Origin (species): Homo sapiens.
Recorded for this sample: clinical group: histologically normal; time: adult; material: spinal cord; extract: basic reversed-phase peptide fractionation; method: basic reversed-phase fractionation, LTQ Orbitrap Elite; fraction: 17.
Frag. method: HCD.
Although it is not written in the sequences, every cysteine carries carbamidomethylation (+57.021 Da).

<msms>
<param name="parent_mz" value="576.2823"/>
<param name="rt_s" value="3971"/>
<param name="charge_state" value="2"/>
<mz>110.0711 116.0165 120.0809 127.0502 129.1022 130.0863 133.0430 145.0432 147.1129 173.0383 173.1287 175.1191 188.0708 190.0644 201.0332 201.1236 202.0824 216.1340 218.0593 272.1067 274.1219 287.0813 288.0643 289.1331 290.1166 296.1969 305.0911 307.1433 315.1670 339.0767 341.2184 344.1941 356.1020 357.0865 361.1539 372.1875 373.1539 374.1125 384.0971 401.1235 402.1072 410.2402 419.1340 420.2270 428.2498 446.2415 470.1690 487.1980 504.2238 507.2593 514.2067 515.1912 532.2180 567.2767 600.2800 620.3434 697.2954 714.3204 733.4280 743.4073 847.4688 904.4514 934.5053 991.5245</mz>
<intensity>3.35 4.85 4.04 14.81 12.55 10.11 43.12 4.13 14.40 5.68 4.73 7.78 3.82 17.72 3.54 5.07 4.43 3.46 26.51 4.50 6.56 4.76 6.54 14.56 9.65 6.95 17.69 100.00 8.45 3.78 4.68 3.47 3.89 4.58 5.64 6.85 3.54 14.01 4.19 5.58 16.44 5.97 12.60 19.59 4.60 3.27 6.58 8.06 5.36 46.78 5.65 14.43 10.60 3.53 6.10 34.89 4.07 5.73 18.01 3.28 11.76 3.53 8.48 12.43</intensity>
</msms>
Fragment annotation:
  147.1129 y1
  307.1433 y2
  420.2270 y3
  507.2593 y4
  620.3434 y5
  733.4280 y6
  847.4688 y7
  934.5053 y8
  991.5245 y9
  218.0593 b2
  305.0911 b3
  419.1340 b4
  532.2180 b5
  129.1022 y1-H2O
  130.0863 y1-NH3
  289.1331 y2-H2O
  290.1166 y2-NH3
  287.0813 b3-H2O
  401.1235 b4-H2O
  402.1072 b4-NH3
  514.2067 b5-H2O
  515.1912 b5-NH3
  714.3204 b7-H2O
  133.0430 a1
  190.0644 a2
  504.2238 a5
  567.2767 precursor-H2O 2+
  173.1287 int. LS-CO
  201.1236 int. LS
  202.0824 int. SN
  274.1219 int. IC
  315.1670 int. SNL
  341.2184 int. NLL
  361.1539 int. SIC
  372.1875 int. GSNL
  428.2498 int. SNLL
Suggested sequence: CGSNLLSICK
Probability correct: 99%
Calculated mass: 1150.5475 Da
Mass error: +2.2 ppm
Cleavages seen: 9 of 9
Taxon: Homo sapiens